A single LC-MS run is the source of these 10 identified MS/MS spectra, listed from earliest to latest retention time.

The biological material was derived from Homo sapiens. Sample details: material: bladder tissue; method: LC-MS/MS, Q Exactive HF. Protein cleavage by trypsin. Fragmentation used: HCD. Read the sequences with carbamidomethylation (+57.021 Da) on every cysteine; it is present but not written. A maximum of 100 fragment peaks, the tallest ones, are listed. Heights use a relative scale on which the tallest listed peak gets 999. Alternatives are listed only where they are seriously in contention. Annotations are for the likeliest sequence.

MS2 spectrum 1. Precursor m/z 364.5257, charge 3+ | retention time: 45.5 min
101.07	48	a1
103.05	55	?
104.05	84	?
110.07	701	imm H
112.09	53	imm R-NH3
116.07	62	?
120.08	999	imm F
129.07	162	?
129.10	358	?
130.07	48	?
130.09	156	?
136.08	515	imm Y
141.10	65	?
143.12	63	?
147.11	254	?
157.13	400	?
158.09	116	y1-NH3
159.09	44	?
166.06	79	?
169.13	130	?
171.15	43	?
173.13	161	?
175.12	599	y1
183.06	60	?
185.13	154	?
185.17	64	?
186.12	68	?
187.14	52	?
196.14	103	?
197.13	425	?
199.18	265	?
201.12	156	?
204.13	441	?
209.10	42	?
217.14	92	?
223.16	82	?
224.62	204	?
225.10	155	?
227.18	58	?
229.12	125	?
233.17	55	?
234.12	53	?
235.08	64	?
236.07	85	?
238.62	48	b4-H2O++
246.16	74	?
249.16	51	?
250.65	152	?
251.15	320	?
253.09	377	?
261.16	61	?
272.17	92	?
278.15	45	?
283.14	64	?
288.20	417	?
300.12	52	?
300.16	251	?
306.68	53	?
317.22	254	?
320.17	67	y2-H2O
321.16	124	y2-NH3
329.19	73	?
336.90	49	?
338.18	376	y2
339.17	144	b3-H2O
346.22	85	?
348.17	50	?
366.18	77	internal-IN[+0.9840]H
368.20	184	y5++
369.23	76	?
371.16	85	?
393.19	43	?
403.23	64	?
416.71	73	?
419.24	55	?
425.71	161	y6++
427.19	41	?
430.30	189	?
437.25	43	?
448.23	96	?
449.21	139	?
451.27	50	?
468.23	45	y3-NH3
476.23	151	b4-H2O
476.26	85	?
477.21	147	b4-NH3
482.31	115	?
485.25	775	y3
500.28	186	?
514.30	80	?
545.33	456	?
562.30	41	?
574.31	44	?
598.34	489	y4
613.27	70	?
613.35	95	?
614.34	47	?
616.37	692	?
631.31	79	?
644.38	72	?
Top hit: QIN[+0.9840]HIFYR
Estimated confidence: fairly confident
Close rivals: Q[+0.9840]INHIFYR (doubtful)
The fragments leave the site open.
Theoretical neutral mass: 1090.5560 Da
Backbone bonds with an ion: 6 of 7
Source protein: Serine/threonine-protein phosphatase 2A 56 kDa regulatory subunit delta isoform (PPP2R5D, Q14738)
Residues: 279-286

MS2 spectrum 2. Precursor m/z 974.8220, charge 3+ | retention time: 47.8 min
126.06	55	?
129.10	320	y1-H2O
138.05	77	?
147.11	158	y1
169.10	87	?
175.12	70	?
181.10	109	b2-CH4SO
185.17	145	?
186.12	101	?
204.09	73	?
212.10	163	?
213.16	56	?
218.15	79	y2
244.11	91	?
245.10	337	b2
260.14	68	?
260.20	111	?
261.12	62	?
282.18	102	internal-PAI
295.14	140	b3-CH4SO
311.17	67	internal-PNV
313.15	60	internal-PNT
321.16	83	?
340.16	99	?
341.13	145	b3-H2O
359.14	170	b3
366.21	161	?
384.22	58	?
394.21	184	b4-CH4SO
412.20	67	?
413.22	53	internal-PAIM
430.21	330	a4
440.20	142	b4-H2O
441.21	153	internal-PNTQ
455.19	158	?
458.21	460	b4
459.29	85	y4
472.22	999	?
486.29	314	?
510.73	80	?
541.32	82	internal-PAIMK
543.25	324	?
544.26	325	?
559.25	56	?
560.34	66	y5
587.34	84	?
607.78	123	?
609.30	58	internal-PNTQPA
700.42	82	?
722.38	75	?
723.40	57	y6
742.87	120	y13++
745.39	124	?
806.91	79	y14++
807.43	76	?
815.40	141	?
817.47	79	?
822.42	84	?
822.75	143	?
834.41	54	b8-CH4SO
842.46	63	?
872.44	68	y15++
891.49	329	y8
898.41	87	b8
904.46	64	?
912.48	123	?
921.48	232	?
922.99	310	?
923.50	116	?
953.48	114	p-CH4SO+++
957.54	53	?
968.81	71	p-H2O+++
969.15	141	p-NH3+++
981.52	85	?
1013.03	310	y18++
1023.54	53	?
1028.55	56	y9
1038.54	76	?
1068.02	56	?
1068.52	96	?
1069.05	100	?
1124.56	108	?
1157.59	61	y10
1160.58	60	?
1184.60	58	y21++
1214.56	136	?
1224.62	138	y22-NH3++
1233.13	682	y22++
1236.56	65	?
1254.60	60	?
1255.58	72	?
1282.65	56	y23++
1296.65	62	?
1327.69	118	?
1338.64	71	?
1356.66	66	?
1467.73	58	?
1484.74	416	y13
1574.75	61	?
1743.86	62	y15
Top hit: M[+15.9949]PNVPNTQPAIMKPTEEHPAYTQIAK
Estimated confidence: confident
Close rivals: none
Theoretical neutral mass: 2921.4415 Da
Backbone bonds with an ion: 16 of 25
Source protein: Secretory carrier-associated membrane protein 1 (SCAMP1, O15126)
Residues: 53-78

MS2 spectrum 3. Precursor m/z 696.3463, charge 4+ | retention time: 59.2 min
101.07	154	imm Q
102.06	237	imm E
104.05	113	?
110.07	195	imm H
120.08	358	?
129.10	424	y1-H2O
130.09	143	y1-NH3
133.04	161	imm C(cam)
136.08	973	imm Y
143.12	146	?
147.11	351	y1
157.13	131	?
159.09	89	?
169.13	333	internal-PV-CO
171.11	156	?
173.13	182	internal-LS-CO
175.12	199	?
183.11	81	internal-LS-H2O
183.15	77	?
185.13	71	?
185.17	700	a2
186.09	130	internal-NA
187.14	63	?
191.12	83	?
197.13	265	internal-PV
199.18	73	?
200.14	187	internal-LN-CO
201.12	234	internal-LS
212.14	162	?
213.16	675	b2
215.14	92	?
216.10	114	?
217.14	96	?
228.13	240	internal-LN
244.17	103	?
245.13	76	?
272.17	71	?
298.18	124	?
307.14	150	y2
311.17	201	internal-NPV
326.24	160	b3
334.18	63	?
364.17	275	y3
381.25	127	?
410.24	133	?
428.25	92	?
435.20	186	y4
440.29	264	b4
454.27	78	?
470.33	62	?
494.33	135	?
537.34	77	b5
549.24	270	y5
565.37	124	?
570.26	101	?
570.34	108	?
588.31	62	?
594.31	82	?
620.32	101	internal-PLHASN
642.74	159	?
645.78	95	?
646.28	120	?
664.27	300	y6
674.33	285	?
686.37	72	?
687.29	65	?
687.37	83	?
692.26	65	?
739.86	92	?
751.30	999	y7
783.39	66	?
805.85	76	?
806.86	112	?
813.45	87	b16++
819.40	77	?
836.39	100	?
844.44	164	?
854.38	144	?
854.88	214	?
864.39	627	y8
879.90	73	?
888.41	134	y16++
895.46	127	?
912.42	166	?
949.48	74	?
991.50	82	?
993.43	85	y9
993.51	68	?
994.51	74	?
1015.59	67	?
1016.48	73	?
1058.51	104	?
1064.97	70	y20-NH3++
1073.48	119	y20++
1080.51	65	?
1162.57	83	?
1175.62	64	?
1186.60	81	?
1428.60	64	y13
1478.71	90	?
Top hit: VILNPVNAGQPLHASNYELSDNAGCK with an M+1 precursor
Estimated confidence: fairly confident
Close rivals: none
Theoretical neutral mass: 2780.3552 Da
Backbone bonds with an ion: 17 of 25
Source protein: Inositol 1,4,5-trisphosphate-gated calcium channel ITPR3 (ITPR3, Q14573)
Residues: 183-208

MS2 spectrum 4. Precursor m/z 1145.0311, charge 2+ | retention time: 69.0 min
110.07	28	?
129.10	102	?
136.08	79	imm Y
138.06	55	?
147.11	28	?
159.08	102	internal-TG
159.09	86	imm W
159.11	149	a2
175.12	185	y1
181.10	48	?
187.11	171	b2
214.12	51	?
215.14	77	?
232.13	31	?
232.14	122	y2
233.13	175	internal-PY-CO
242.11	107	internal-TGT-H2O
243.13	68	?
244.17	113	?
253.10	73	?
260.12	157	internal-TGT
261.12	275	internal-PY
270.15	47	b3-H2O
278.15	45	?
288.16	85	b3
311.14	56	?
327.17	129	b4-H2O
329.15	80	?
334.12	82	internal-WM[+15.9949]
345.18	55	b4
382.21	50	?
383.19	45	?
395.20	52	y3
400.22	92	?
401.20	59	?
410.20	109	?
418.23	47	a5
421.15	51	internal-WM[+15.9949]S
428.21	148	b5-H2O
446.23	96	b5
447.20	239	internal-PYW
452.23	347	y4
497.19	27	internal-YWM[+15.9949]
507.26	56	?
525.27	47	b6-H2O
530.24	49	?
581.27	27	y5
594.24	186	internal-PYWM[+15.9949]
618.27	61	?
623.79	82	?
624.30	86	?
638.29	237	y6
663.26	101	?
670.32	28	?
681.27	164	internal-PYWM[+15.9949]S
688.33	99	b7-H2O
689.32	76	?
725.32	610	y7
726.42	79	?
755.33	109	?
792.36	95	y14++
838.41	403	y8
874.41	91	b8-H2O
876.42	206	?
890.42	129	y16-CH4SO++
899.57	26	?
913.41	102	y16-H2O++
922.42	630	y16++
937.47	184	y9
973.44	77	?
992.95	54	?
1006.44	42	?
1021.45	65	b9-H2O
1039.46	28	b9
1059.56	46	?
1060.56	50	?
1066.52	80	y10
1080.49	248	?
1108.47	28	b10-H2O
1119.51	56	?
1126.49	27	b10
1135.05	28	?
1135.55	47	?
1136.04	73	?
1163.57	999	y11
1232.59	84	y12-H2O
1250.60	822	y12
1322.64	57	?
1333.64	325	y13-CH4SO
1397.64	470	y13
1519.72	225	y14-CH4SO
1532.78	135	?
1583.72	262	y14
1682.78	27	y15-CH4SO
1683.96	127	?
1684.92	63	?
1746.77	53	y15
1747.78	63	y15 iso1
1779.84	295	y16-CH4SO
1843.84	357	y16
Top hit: SVTGTPYWM[+15.9949]SPEVISGEGYGR
Estimated confidence: confident
Close rivals: none
Theoretical neutral mass: 2288.0419 Da
Backbone bonds with an ion: 19 of 20

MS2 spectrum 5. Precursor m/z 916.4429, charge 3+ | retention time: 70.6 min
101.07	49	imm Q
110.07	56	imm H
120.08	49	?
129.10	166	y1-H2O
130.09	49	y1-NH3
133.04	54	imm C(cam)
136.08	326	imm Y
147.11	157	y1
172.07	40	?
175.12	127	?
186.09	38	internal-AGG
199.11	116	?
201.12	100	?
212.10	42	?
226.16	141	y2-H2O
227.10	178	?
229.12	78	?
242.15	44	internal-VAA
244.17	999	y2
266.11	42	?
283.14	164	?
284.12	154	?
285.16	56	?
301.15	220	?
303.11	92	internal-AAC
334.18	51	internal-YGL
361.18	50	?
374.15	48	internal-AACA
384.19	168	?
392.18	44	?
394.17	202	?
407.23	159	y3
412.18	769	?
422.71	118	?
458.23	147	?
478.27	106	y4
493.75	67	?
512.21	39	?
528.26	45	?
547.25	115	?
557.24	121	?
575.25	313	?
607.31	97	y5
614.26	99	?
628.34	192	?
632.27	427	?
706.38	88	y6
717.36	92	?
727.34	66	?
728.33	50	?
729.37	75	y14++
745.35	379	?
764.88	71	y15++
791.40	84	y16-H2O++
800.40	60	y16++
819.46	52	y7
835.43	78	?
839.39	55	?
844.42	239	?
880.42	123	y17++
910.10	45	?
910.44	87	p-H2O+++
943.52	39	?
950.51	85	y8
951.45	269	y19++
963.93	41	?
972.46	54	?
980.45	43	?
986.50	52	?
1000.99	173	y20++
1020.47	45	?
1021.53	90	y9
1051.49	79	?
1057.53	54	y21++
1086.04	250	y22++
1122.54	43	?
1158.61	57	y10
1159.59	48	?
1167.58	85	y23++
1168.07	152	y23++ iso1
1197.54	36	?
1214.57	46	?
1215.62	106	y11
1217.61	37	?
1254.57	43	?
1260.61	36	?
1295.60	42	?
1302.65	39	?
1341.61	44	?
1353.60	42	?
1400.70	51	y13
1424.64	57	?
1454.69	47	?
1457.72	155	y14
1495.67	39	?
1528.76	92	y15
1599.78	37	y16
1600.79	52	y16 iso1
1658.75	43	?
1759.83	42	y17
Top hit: [+42.0106]-EGGQYGLVAACAAGGQGHAMIVEAYPK
Estimated confidence: fairly confident
Close rivals: none
Theoretical neutral mass: 2746.2843 Da
Backbone bonds with an ion: 21 of 26
Source protein: Trifunctional enzyme subunit beta, mitochondrial (HADHB, P55084)
Residues: 448-474

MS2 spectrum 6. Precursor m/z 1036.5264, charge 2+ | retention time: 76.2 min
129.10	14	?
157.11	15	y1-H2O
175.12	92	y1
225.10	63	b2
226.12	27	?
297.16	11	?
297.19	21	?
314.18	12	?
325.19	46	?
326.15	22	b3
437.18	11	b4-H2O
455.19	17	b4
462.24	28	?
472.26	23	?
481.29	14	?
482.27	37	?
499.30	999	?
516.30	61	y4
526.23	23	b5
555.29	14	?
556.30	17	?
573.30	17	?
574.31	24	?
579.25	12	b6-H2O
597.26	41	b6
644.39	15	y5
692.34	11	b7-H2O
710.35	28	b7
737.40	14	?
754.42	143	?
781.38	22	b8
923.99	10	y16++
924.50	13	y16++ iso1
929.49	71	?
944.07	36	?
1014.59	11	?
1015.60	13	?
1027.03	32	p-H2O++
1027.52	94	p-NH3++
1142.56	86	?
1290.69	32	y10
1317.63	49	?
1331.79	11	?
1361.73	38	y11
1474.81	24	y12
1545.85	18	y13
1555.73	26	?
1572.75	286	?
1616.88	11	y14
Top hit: SHTEAALAFEQELKPLMR with an M+1 precursor
Estimated confidence: fairly confident
Close rivals: none
Theoretical neutral mass: 2070.0568 Da
Backbone bonds with an ion: 10 of 17
Source protein: SH2 domain-containing protein 3A (SH2D3A, Q9BRG2)
Residues: 438-455

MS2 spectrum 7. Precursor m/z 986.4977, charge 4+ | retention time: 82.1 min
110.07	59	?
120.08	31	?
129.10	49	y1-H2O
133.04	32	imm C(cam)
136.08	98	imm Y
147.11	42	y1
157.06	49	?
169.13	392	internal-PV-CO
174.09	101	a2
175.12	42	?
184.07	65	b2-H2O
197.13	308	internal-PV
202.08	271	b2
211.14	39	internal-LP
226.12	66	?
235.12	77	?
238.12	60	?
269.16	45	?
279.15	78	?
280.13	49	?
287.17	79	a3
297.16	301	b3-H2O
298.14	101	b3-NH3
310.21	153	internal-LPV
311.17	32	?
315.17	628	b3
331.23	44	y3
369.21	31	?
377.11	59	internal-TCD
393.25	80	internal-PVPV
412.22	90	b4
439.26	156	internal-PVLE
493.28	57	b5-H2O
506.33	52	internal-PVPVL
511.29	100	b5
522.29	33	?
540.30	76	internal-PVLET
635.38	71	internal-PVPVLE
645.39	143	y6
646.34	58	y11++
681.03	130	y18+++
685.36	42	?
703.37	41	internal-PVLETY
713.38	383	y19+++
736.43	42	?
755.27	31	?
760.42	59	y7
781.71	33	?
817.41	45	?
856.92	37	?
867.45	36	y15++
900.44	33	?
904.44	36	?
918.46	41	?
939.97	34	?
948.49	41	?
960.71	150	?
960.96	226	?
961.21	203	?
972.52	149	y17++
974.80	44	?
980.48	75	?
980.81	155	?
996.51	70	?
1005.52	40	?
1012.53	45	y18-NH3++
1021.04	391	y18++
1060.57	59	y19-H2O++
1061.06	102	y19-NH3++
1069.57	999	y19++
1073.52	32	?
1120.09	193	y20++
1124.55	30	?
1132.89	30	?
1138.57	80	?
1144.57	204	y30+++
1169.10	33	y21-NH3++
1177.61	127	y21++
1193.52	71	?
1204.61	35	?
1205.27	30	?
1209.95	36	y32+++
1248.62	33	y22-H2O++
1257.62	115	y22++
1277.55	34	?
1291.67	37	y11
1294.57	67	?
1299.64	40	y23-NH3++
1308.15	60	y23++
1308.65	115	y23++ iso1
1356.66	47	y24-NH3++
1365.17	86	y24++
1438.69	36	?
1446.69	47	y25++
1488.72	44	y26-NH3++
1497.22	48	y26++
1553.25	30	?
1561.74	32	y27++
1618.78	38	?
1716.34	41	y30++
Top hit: NSLPVPVLETYNTCDTPPPLNNLTPYRDDGKEALK with an M+1 precursor
Estimated confidence: fairly confident
Close rivals: none
Theoretical neutral mass: 3940.9517 Da
Backbone bonds with an ion: 21 of 34
Source protein: Actin-binding protein WASF2 (WASF2, Q9Y6W5)
Residues: 114-148

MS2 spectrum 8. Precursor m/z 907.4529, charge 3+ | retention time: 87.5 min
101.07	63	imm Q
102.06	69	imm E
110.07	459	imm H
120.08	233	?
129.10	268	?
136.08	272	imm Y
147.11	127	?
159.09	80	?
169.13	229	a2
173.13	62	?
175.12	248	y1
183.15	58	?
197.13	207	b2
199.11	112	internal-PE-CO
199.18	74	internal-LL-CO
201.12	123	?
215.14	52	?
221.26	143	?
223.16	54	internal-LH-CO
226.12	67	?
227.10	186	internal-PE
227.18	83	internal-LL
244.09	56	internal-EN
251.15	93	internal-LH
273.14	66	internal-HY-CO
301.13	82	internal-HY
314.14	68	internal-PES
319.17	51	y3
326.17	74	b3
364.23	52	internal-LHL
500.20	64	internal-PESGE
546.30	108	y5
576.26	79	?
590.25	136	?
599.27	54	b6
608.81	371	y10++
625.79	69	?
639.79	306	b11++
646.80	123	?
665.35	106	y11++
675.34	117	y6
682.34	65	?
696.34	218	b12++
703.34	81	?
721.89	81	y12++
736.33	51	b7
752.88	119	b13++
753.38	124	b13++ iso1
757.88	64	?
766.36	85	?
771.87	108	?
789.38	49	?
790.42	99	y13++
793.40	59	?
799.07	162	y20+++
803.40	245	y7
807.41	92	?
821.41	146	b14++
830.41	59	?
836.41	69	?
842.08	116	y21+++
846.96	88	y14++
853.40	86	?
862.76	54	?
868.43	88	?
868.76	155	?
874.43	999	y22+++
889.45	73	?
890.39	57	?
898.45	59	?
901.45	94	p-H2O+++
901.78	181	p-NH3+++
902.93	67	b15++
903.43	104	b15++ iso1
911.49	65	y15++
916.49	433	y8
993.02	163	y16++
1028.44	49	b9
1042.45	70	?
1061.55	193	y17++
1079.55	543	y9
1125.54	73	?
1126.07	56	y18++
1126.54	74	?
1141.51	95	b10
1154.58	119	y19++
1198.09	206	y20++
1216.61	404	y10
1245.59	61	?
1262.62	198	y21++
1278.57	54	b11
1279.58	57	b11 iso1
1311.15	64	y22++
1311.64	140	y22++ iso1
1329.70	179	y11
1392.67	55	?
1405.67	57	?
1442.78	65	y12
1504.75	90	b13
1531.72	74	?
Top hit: VPESGEHYELHLLHYLQENLGSR
Estimated confidence: confident
Close rivals: none
Theoretical neutral mass: 2719.3354 Da
Backbone bonds with an ion: 20 of 22
Source protein: Dipeptidyl peptidase 8 (DPP8, Q6V1X1)
Residues: 869-891

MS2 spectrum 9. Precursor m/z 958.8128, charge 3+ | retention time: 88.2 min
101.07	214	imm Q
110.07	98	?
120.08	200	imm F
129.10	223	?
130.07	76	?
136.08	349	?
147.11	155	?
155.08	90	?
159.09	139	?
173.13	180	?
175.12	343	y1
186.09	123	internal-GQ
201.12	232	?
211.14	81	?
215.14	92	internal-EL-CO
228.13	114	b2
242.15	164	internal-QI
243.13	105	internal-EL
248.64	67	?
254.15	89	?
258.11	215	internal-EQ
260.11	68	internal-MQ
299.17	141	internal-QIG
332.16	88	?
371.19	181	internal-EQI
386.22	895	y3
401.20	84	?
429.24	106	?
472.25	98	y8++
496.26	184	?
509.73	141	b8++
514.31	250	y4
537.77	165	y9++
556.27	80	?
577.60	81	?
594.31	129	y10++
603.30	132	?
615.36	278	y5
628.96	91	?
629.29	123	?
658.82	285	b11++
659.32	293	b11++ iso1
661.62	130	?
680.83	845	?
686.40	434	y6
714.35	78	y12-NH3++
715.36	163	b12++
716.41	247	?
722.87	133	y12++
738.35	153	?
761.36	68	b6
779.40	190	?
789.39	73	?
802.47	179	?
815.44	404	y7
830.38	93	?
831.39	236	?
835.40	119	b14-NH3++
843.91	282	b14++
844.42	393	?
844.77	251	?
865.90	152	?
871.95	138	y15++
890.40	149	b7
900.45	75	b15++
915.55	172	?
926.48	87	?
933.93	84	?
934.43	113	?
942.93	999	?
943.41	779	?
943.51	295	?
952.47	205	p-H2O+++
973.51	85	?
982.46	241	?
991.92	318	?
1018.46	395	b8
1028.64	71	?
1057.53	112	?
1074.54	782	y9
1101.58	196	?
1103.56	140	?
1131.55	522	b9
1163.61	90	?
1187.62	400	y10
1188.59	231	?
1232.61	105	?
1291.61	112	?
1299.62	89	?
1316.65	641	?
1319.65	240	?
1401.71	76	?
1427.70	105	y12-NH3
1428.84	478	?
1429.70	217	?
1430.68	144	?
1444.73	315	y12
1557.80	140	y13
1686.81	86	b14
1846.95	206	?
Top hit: LNDFRDEQIGQLQELMQEATKPNR with an M+1 precursor
Estimated confidence: fairly confident
Close rivals: none
Theoretical neutral mass: 2872.4138 Da
Backbone bonds with an ion: 16 of 23
Source protein: Succinate dehydrogenase assembly factor 3, mitochondrial (SDHAF3, Q9NRP4)
Residues: 90-113

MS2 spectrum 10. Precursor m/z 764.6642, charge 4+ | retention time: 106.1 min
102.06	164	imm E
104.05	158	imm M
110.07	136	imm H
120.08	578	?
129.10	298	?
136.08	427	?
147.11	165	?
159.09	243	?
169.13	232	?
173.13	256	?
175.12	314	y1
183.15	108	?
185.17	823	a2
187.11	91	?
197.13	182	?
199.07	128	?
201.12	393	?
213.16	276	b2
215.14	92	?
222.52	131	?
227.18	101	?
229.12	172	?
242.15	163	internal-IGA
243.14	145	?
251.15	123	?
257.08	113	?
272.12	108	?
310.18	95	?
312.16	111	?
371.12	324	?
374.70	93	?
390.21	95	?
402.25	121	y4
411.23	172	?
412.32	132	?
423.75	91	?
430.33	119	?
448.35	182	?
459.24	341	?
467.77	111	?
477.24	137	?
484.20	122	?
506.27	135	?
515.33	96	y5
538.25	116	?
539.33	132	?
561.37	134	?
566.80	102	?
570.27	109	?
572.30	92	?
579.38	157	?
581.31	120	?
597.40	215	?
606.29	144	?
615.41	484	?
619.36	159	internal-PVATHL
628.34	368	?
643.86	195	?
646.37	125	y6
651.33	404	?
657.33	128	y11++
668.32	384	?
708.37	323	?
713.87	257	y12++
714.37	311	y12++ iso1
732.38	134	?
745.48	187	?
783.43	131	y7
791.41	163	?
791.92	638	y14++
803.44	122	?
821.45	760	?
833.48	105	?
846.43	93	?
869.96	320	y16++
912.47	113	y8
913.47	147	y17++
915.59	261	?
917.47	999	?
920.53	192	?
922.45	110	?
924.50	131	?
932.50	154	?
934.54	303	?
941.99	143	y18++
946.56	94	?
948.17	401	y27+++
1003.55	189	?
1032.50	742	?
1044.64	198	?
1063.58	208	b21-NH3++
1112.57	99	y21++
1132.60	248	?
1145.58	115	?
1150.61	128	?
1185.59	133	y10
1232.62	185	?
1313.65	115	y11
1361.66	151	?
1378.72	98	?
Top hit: VIPVATHLLNNGSGVGVLQCLEHMIGAVR with an M+1 precursor
Estimated confidence: fairly confident
Close rivals: none
Theoretical neutral mass: 3053.6267 Da
Backbone bonds with an ion: 15 of 28
Source protein: KAT8 regulatory NSL complex subunit 3 (KANSL3, Q9P2N6)
Residues: 305-333